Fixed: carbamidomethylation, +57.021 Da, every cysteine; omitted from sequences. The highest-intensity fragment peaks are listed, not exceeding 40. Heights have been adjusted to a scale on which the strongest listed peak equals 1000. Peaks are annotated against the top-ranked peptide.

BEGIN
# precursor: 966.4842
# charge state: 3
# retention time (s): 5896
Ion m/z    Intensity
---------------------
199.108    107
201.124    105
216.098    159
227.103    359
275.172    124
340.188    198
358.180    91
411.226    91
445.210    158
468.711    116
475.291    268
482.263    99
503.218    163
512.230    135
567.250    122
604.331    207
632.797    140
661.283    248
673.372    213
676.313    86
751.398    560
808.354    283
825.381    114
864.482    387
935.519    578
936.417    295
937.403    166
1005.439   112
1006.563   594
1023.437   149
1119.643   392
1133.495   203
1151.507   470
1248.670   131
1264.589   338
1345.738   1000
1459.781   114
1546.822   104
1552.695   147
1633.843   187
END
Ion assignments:
- int PE-28, 199.11
- int IS, 201.12
- int QS, 216.10
- int PE, 227.10
- y(2), 275.17
- int PEL, 340.19
- int PLM[Oxidation], 358.18
- int PELA, 411.23
- b(4), 445.21
- y(4), 475.29
- int PELAA, 482.26
- y(5), 604.33
- b(6), 661.28
- y(12)^2, 673.37
- y(6), 751.40
- b(7), 808.35
- y(7), 864.48
- y(8), 935.52
- b(8), 936.42
- b(9)-18, 1005.44
- y(9), 1006.56
- b(9), 1023.44
- y(10), 1119.64
- b(10)-18, 1133.50
- b(10), 1151.51
- b(11), 1264.59
- y(12), 1345.74
- y(13), 1459.78
- y(14), 1546.82
- b(14), 1552.70
- y(15), 1633.84
Peptide matches:
  SPLM[Oxidation]SEFQSQISSNPELAAIFESIQK | 85%
  PSLM[Oxidation]SEFQSQISSNPELAAIFESIQK | 15%
Two adjacent residues could be the other way round.
Modifications: oxidation on M4 | Molecular formula: C127H201N31O44S | Calculated mass: 2896.4164 Da | Mass error: +4.9 ppm | Share of listed intensity explained: 88% | Bonds covered: 18 of 25 | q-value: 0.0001 | Protein match: Cullin-associated NEDD8-dissociated protein 1 (CAND1, Q86VP6) | Location: 1192-1217 | Observed mass: 2896.431 Da

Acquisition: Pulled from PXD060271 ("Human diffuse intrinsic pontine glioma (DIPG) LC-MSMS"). The sample analysed here came from Homo sapiens. Experimental condition: material: cells; extract: anti-Flag immunoprecipitation. Enzyme used for proteolysis: trypsin. Measured on Q Exactive HF (HCD).